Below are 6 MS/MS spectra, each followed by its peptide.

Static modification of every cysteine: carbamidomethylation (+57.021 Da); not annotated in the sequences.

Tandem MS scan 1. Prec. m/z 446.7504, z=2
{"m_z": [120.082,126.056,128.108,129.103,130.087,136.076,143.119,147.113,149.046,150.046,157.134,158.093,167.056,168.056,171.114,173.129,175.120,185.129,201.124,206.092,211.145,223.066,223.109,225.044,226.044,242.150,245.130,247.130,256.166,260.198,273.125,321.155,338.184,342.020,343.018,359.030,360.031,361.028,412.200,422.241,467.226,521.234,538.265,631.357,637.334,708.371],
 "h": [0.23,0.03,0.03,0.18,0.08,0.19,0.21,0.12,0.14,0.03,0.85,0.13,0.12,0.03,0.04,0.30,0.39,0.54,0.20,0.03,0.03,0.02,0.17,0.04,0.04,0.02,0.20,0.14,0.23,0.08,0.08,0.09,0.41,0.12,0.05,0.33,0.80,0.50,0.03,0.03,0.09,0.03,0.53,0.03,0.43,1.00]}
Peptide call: ALAVAEYR 99%
Modifications: none | Error: +5.4 ppm
Ion assignments: imm Y at 136.08, int AV-CO at 143.12, a(2) at 157.13, y(1)-NH3 at 158.09, int AV at 171.11, y(1) at 175.12, b(2) at 185.13, int AVA at 242.15, b(3) at 256.17, y(2)-NH3 at 321.16, y(2) at 338.18, y(3) at 467.23, y(4)-NH3 at 521.23, y(4) at 538.27, y(5) at 637.33, y(6) at 708.37

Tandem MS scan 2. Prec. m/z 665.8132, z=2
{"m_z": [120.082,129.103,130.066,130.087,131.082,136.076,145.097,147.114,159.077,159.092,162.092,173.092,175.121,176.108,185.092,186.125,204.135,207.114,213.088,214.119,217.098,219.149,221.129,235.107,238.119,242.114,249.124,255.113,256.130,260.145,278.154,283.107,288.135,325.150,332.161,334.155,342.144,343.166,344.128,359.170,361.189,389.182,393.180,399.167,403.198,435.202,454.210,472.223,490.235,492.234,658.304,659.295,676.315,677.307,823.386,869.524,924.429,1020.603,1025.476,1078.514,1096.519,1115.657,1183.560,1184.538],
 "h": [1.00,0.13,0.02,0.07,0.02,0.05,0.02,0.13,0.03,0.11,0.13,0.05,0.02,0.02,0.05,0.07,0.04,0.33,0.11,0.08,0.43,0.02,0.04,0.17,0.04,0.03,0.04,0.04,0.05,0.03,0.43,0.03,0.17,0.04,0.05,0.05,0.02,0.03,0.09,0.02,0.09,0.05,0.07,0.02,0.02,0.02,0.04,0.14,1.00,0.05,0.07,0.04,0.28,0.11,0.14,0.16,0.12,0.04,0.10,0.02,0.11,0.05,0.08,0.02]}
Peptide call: FSATTFWPDMK 99%
Modifications: none | Error: +4.1 ppm
Ion assignments: imm F at 120.08, y(1)-H2O at 129.10, y(1)-NH3 at 130.09, int SA-CO at 131.08, int AT-CO at 145.10, y(1) at 147.11, int SA at 159.08, imm W at 159.09, int AT at 173.09, int PD-CO at 185.09, a(2) at 207.11, int PD at 213.09, b(2)-H2O at 217.10, int TF-CO at 221.13, b(2) at 235.11, int TF at 249.12, y(2)-H2O at 260.15, y(2) at 278.15, b(3)-H2O at 288.14, int FW at 334.16, int PDM at 344.13, b(4)-H2O at 389.18, y(3) at 393.18, int WPD at 399.17, int TFW at 435.20, y(7)-NH3 2+ at 454.21, y(4)-H2O at 472.22, y(4) at 490.24, y(5)-H2O at 658.30, y(5)-NH3 at 659.30, y(5) at 676.32, y(6) at 823.39, y(7) at 924.43, y(8) at 1025.48, y(9)-H2O at 1078.51, y(9) at 1096.52, y(10) at 1183.56

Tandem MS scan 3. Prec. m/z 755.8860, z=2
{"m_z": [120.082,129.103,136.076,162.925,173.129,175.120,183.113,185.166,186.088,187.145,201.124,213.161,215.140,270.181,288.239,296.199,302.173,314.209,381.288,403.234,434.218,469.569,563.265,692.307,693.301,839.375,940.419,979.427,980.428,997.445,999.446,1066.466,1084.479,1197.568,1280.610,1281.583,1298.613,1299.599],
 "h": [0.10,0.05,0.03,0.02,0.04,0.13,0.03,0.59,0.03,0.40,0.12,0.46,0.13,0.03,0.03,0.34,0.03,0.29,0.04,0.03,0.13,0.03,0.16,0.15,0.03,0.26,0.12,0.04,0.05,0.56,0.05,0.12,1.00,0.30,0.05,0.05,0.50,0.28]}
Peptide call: LVTLSGTFEEQMR 99%
Modifications: none | Error: +5.1 ppm
Ion assignments: imm F at 120.08, int VT-CO at 173.13, y(1) at 175.12, int VT-H2O at 183.11, a(2) at 185.17, int TL-CO at 187.15, int VT at 201.12, b(2) at 213.16, int TL at 215.14, b(3)-H2O at 296.20, int TLS at 302.17, b(3) at 314.21, y(3) at 434.22, y(4) at 563.27, y(5) at 692.31, y(6) at 839.38, y(7) at 940.42, y(8)-H2O at 979.43, y(8)-NH3 at 980.43, y(8) at 997.45, y(9)-H2O at 1066.47, y(9) at 1084.48, y(10) at 1197.57, y(11)-H2O at 1280.61, y(11)-NH3 at 1281.58, y(11) at 1298.61

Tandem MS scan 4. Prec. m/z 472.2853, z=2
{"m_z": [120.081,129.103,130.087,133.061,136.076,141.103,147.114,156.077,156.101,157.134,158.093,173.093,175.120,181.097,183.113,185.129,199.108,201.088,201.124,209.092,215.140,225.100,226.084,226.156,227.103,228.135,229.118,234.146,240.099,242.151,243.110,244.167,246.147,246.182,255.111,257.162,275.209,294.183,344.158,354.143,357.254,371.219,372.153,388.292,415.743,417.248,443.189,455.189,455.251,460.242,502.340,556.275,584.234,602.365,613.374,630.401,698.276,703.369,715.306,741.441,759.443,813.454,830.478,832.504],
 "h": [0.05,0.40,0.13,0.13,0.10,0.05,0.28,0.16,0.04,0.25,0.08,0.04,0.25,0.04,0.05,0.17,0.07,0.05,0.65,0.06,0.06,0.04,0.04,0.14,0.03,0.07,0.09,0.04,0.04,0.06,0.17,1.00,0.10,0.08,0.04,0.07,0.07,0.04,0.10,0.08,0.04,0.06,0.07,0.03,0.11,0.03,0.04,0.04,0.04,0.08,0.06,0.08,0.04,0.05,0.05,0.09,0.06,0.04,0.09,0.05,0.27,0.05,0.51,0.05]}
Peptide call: IAEQNLKK 99%
Modifications: none | Error: +6.6 ppm
Ion assignments: y(1)-H2O at 129.10, y(1)-NH3 at 130.09, y(1) at 147.11, a(2) at 157.13, b(2) at 185.13, y(2) at 275.21, int EQN-H2O at 354.14, y(6)-H2O 2+ at 371.22, int EQN at 372.15, y(3) at 388.29, y(7) 2+ at 415.74, int AEQN at 443.19, y(4) at 502.34, b(5) at 556.28, y(5)-NH3 at 613.37, y(5) at 630.40, y(6)-H2O at 741.44, y(6) at 759.44, y(7)-NH3 at 813.45, y(7) at 830.48

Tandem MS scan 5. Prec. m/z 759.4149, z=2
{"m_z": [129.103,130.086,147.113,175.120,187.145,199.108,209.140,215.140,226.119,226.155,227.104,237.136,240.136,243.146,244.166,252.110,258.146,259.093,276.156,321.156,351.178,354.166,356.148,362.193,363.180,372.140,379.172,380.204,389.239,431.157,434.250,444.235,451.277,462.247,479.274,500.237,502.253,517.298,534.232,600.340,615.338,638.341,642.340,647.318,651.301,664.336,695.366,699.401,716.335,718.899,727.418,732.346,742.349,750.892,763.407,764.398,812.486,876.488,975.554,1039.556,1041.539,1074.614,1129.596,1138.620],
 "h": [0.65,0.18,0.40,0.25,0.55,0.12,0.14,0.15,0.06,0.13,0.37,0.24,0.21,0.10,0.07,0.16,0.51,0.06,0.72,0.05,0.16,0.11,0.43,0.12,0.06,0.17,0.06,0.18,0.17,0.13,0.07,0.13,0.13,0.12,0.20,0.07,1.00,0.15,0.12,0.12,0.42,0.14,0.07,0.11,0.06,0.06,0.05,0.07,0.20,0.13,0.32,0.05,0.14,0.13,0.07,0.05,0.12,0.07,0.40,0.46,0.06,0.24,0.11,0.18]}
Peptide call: KNHVYLVM[Oxidation]GAIEK 99%
Modifications: oxidation on M8 | Error: +5.3 ppm
Ion assignments: y(1)-H2O at 129.10, y(1)-NH3 at 130.09, y(1) at 147.11, b(2)-NH3 at 226.12, b(2) at 243.15, y(2)-H2O at 258.15, y(2) at 276.16, int NHV at 351.18, b(3)-H2O at 362.19, b(3)-NH3 at 363.18, b(3) at 380.20, y(3) at 389.24, a(4) at 451.28, b(4)-NH3 at 462.25, b(4) at 479.27, y(5) at 517.30, y(6)-CH4SO at 600.34, y(11) 2+ at 638.34, b(5) at 642.34, y(6)-NH3 at 647.32, y(6) at 664.34, y(12) 2+ at 695.37, y(7)-CH4SO at 699.40, p-CH4SO 2+ at 727.42, p-NH3 2+ at 750.89, y(7) at 763.41, y(8)-CH4SO at 812.49, y(8) at 876.49, y(9)-CH4SO at 975.55, y(9) at 1039.56, b(10) at 1129.60, y(10) at 1138.62

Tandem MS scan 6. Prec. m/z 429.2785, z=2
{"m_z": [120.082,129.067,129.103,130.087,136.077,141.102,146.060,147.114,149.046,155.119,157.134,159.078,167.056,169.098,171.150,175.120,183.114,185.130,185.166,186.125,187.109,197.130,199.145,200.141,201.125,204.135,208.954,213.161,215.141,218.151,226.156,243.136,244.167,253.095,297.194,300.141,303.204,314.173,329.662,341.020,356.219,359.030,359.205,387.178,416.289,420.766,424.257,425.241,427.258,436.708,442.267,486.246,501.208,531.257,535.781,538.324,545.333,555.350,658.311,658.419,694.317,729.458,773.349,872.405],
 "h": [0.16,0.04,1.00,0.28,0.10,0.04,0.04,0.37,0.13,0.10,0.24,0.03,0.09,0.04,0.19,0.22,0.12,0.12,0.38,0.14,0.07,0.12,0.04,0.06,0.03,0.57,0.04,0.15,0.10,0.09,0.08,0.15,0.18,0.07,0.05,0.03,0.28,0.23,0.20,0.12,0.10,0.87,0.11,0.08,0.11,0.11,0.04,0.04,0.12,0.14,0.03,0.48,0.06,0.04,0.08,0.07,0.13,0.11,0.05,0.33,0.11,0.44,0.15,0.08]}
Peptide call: KALEIVGK 99%
Modifications: none | Error: +4.9 ppm
Ion assignments: y(1)-H2O at 129.10, y(1)-NH3 at 130.09, y(1) at 147.11, b(2)-NH3 at 183.11, y(2)-H2O at 186.13, y(2)-NH3 at 187.11, b(2) at 200.14, y(2) at 204.14, y(3) at 303.20, int ALE at 314.17, b(7) 2+ at 356.22, y(4) at 416.29, p-NH3 2+ at 420.77, b(4)-H2O at 424.26, b(4)-NH3 at 425.24, int ALEI at 427.26, b(4) at 442.27, b(5)-NH3 at 538.32, y(5) at 545.33, b(5) at 555.35, y(6) at 658.42, y(7) at 729.46

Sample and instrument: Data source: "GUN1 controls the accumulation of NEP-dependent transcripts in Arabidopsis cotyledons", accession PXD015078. The specimen is from Arabidopsis thaliana. Proteins were subjected to digestion with trypsin. Instrument: Q Exactive.